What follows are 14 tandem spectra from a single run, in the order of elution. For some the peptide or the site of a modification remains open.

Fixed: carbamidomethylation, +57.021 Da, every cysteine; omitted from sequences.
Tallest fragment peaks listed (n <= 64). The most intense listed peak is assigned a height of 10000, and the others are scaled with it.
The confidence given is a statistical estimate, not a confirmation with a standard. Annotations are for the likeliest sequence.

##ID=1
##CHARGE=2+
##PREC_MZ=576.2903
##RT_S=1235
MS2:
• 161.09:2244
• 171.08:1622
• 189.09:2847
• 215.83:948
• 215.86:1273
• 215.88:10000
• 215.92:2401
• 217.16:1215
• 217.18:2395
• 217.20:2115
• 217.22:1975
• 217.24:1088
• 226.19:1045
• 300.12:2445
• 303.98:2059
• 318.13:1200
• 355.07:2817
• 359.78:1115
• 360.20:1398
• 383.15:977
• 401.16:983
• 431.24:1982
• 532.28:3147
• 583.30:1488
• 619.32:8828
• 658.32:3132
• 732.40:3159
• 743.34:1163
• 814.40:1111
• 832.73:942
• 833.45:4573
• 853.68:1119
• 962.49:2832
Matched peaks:
a2	161.09
b2-H2O	171.08
b2	189.09
b3-H2O	300.12
b3	318.13
y3	360.20
b4-H2O	401.16
y4	431.24
y5	532.28
y6	619.32
y7	732.40
y8	833.45
y9	962.49
Matches:
- TSETLSTAGQR at M+1 (99%)
Chemical formula: C45H79N15O20
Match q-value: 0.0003
Order not shown by the fragments: T1-S2, G9-R11

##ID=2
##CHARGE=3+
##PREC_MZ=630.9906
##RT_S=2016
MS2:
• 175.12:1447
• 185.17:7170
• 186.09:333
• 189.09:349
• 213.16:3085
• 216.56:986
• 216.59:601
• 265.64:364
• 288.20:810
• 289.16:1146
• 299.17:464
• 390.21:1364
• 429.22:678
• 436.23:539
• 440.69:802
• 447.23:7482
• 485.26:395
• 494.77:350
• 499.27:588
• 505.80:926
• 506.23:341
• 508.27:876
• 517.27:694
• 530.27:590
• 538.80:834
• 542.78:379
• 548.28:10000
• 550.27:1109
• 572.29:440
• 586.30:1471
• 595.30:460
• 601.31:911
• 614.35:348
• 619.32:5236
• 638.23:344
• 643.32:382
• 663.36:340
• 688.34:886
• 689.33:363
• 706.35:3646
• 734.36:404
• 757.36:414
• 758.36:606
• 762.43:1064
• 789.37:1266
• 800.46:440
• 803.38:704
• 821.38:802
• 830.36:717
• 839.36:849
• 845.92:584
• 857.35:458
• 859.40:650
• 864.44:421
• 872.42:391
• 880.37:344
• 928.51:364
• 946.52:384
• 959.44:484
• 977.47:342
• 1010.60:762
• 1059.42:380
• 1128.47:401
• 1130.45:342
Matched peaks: nothing assigned
Matches: no confident match

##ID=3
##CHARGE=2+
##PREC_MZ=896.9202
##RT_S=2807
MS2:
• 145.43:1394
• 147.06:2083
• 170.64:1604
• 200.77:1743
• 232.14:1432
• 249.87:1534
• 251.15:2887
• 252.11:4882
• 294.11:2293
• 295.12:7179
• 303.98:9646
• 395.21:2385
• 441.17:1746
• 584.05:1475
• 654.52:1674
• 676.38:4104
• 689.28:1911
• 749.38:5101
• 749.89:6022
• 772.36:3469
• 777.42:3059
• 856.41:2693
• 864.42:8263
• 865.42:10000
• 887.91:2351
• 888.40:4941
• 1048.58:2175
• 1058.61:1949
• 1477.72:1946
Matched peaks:
y2	232.14
b2	252.11
y3	395.21
y6	676.38
y7	777.42
p-CH4SO^2	864.42
p-NH3^2	887.91
p-NH3^2+i	888.40
y10	1048.58
Matches:
- HNNCM(+15.99)ASALTPAIYGR at M+1 (90%)
Chemical formula: C74H118N24O24S2
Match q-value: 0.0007
Order not shown by the fragments: H1-N2, N3-A6, S7-L9, P11-I13, G15-R16

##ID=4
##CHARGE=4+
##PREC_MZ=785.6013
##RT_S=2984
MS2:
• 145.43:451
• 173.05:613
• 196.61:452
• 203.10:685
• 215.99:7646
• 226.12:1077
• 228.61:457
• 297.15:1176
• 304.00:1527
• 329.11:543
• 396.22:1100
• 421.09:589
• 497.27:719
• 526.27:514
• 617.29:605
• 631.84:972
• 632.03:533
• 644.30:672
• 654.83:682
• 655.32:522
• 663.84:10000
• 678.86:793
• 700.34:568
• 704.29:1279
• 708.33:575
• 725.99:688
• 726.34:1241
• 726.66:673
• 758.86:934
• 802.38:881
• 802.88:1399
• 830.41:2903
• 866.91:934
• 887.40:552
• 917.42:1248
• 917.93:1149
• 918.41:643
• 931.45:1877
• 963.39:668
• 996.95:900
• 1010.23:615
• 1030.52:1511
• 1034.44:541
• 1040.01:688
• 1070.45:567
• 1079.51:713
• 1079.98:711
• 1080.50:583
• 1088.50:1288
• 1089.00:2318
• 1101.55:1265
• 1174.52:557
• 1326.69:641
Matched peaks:
b2	173.05
b4-H2O	329.11
y4	526.27
y11^2	644.30
b7	704.29
y12^2	708.33
y20^3	725.99
y13^2	758.86
y14^2	802.38
y14^2+i	802.88
y15^2	866.91
y7	887.40
y16^2	917.42
b9	963.39
y20-H2O^2	1079.51
y20-NH3^2	1079.98
y20^2	1088.50
y20^2+i	1089.00
y10	1174.52
Matches:
- DGSSPIM(+15.99)MQPSSATESTQLTADSHHTSYR at M+1 (80%)
- DGSSPIMM(+15.99)QPSSATESTQLTADSHHTSYR at M+1 (10%)
These differ only in where the modification sits.

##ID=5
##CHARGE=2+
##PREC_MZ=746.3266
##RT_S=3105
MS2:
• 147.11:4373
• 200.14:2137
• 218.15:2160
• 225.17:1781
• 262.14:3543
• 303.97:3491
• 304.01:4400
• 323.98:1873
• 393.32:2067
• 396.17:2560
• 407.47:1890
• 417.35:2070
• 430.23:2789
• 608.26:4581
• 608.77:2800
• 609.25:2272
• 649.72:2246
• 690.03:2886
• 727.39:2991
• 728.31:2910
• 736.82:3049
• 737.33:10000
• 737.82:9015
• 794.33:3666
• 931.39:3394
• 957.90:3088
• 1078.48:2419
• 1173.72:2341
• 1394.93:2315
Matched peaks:
y1	147.11
y2	262.14
b3-NH3	396.17
y6	608.26
p-H2O^2	736.82
p-NH3^2	737.33
y7	794.33
y8	931.39
y9	1078.48
Matches:
- QFHFHWGSSDDK at M+1 (99%)
Chemical formula: C68H87N19O20
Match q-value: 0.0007
Order not shown by the fragments: Q1-H3, G7-D10

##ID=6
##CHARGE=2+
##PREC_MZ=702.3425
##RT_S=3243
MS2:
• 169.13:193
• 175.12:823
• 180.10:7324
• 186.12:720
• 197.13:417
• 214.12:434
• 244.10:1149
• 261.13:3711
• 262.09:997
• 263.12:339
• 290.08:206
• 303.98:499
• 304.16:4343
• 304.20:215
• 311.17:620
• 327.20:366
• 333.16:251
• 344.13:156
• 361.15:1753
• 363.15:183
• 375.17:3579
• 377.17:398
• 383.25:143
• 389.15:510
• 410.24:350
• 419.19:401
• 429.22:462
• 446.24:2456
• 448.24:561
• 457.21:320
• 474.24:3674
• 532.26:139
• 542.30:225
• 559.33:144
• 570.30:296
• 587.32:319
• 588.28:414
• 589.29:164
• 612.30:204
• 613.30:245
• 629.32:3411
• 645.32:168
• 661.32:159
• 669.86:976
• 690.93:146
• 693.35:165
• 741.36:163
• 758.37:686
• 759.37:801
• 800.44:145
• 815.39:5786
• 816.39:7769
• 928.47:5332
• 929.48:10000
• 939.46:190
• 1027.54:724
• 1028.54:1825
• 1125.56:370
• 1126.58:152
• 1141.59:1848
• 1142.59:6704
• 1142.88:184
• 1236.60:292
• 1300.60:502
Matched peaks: nothing assigned
Matches: no reliable match

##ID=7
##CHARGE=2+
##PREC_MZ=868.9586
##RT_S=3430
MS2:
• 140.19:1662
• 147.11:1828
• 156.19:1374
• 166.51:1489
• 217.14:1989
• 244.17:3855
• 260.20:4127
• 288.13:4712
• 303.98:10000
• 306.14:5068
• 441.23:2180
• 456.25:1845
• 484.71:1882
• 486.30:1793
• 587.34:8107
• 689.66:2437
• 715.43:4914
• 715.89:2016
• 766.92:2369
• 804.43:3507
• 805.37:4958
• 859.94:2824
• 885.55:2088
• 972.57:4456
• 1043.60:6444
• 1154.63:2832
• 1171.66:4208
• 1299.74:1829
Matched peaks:
y1	147.11
y2	260.20
b3-H2O	288.13
b3	306.14
int PTEL	441.23
y5	587.34
y6	715.43
y13^2	715.89
p-NH3^2	859.94
y8	885.55
y9	972.57
y10	1043.60
y11-NH3	1154.63
y11	1171.66
y12	1299.74
Matches:
- GFTMQQASGIKPTELK at M+1 (99%)
Chemical formula: C76H126N20O24S
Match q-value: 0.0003
Order not shown by the fragments: G1-T3, G9-I10, P12-E14

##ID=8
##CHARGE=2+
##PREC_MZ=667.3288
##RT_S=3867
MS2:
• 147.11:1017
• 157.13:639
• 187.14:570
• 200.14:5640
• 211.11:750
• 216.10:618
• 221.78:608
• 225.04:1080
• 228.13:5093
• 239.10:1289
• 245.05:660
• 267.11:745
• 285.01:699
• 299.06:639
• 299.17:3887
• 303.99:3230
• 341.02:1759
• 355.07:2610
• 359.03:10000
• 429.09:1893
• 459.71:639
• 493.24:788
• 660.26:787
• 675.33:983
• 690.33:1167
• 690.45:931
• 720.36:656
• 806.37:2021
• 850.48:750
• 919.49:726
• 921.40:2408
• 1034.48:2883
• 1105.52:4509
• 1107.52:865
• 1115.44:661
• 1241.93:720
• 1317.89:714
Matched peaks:
y1	147.11
a2	200.14
b2-NH3	211.11
b2	228.13
b3	299.17
y6	675.33
y7	806.37
y8	921.40
y9	1034.48
y10	1105.52
Matches:
- NLALDMGNEIDK at M+1 (99%)
Chemical formula: C55H93N15O21S
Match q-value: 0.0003
Order not shown by the fragments: N1-L2, G7-D11

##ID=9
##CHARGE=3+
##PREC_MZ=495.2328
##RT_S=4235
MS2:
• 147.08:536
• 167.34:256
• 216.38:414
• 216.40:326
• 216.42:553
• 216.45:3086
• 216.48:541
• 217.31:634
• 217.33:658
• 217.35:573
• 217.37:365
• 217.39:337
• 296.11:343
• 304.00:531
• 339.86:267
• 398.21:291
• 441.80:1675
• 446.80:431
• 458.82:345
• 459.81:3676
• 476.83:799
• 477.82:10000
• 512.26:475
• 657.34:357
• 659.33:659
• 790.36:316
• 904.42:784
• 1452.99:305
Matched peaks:
a2	147.08
y5	512.26
y6	659.33
y7	790.36
y9	904.42
Matches:
- SSGSFLGGMFGGNHK at M+1 (90%)
Chemical formula: C64H95N19O20S
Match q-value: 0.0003
Order not shown by the fragments: S1-L6, G11-K15

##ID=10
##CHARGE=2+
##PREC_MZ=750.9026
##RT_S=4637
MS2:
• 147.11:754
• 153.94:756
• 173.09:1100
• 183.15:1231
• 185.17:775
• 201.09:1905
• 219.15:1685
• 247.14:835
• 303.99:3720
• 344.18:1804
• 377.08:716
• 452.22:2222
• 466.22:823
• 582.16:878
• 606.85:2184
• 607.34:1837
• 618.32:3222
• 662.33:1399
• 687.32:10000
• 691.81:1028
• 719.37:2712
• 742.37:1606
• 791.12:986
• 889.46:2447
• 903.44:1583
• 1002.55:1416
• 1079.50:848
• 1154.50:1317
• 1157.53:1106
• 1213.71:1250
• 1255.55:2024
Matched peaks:
y1	147.11
a2	173.09
b2	201.09
y11^2	606.85
y6	662.33
y8	889.46
y9	1002.55
Matches:
- AESPLLNITEVEGK at M+1 (90%)
Chemical formula: C65H110N16O24
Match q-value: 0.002
Order not shown by the fragments: A1-E2, P4-L5, N7-I8, T9-G13

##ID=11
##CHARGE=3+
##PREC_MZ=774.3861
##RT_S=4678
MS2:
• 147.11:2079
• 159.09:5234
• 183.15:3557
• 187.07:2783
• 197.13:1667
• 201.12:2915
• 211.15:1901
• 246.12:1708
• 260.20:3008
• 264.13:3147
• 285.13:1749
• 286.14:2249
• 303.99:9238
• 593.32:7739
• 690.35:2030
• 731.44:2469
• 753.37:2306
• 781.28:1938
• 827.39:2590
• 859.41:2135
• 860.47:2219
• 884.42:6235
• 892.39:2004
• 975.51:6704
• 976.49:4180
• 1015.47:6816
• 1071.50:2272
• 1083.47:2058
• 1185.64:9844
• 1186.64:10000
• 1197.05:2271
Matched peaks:
y1	147.11
b2	187.07
y2	260.20
b3	286.14
y11^2	593.32
y7	731.44
y8	860.47
y9	975.51
y11	1185.64
y11+i	1186.64
Matches:
- GEVTCSVTTAQPLDEASLAELK at M+2 (90%)
Chemical formula: C97H163N25O38S
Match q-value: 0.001
Order not shown by the fragments: G1-E2, T4-Q11, P12-L13, A16-E20

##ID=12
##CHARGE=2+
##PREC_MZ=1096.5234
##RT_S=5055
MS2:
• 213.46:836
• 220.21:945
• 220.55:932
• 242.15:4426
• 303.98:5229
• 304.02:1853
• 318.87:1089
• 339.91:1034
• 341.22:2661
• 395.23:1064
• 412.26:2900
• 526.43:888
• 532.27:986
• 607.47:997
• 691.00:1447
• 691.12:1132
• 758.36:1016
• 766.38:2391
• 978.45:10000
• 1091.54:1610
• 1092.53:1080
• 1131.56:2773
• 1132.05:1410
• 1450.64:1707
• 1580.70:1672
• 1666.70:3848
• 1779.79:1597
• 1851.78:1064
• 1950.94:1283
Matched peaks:
b2	242.15
b3	341.22
b4-NH3	395.23
b4	412.26
y4	532.27
y6	766.38
y8	978.45
y9	1091.54
y12	1450.64
y14	1666.70
y15	1779.79
Matches:
- LQVALSEDEDIPDAYLRED at M+1 (99%)
Chemical formula: C94H147N23O37
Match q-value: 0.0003
Order not shown by the fragments: L1-Q2, S6-E7, D8-D10, P12-D13, A14-Y15, L16-D19

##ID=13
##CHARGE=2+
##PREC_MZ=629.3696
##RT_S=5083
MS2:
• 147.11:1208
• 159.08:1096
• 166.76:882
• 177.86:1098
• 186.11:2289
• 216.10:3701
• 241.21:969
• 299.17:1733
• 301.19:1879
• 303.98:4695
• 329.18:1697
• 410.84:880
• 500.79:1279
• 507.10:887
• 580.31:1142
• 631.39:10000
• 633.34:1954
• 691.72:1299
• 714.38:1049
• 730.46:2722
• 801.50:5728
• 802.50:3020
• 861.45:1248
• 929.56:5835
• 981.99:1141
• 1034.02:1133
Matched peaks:
b2	159.08
b3	216.10
int GLQ	299.17
a4	301.19
b4	329.18
y5	631.39
y6	730.46
y7	801.50
y8	929.56
Matches:
- SAGLQAVPIVFR (99%)
Chemical formula: C58H96N16O15
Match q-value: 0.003
Order not shown by the fragments: S1-A2, P8-R12

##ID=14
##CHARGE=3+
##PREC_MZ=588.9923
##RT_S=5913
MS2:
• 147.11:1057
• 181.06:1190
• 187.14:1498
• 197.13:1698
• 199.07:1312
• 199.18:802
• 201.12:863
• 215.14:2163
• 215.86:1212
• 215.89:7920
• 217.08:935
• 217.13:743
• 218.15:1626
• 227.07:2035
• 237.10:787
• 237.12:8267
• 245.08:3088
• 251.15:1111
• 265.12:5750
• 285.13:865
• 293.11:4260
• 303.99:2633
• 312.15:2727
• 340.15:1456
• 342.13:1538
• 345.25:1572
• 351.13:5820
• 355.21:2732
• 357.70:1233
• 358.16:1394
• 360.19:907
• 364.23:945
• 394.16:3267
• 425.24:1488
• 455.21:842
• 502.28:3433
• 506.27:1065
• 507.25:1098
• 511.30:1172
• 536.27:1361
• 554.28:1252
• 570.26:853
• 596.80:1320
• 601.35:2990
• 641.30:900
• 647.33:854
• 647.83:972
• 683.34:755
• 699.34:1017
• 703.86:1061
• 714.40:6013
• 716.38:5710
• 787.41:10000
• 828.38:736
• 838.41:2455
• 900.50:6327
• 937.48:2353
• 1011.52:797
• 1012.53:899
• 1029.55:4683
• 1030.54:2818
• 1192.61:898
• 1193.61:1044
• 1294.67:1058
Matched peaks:
y1	147.11
y3^2	187.14
b2	251.15
y6^2	357.70
b3	364.23
b4	511.30
y6	714.40
b7	838.41
b8	937.48
Matches:
- LHLFPDDVLPEDILK at M+1 (75%)

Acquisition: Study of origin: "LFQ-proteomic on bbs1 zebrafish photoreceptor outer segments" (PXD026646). The sample was obtained from Danio rerio. The sample: material: photoreceptor outer segments (retina); genotype: bbs1 knockout; time: adult, 5 months; extract: sucrose gradient enriched outer segments. The proteins were cleaved with trypsin. The peptide ions were fragmented by HCD; the mass spectrometer was Q Exactive HF.